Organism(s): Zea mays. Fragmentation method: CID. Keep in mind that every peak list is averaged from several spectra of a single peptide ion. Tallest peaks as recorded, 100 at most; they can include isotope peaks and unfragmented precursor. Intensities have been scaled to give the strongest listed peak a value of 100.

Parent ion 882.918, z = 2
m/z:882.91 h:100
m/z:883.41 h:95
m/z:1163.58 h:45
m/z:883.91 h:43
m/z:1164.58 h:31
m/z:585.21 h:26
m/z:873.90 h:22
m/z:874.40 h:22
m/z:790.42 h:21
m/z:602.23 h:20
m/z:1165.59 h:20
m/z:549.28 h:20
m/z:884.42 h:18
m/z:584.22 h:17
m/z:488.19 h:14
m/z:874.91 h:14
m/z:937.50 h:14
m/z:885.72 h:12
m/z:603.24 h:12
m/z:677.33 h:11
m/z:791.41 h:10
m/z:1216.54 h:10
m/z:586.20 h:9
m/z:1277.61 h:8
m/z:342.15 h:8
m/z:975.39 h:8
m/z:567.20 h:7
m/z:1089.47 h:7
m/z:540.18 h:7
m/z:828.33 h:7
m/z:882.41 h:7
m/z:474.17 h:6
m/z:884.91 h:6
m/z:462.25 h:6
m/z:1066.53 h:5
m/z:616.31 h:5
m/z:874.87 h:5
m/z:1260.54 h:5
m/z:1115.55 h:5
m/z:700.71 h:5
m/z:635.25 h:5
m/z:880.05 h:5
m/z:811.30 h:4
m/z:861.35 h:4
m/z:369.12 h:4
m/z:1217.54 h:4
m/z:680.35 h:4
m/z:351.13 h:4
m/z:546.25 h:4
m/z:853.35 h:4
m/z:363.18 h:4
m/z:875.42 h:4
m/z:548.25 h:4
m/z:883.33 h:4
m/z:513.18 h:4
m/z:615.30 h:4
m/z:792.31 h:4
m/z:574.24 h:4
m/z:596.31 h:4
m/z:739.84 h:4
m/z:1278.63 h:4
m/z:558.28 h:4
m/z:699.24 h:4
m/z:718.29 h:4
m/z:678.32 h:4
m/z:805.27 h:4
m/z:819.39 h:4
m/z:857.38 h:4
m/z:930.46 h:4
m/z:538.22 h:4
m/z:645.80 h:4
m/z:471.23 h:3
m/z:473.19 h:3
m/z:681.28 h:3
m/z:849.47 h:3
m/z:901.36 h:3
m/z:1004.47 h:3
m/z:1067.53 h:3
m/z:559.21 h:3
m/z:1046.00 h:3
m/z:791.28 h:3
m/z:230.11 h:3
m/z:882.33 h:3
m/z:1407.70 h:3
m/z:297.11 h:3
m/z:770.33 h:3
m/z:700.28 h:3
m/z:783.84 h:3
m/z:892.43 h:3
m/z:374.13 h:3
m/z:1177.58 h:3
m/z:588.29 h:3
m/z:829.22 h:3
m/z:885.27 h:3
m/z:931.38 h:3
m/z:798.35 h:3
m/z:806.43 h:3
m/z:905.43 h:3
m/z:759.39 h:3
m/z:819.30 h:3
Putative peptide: AGTEENPEFIQSVDTK
Probability: 99%
PTMs: none | Molecular formula: C75H117N19O30 | Stretches of unproven order: A1-T3, D14-K16
Identified fragments: 363.18 = y3; 462.25 = y4; 549.28 = y5; 677.33 = y6; 790.42 = y7; 937.50 = y8; 1066.53 = y9; 1163.58 = y10; 1277.61 = y11; 230.11 = b3; 488.19 = b5; 602.23 = b6; 828.33 = b8; 975.39 = b9; 1216.54 = b11; 584.22 = b6-H2O; 585.21 = b6-NH3; 681.28 = b7-H2O; 811.30 = b8-NH3; 574.24 = a6; 873.90 = prec-H2O^2; 882.91 = prec^2; 474.17 = int. TEEN; 615.30 = int. PEFIQ; 603.24 = b6+i; 791.41 = y7+i; 874.40 = prec-H2O^2+i; 874.91 = prec-H2O^2+2i; 875.42 = prec-H2O^2+3i; 883.41 = prec^2+i; 883.91 = prec^2+2i; 884.42 = prec^2+3i; 1067.53 = y9+i; 1164.58 = y10+i; 1165.59 = y10+2i; 1217.54 = b11+i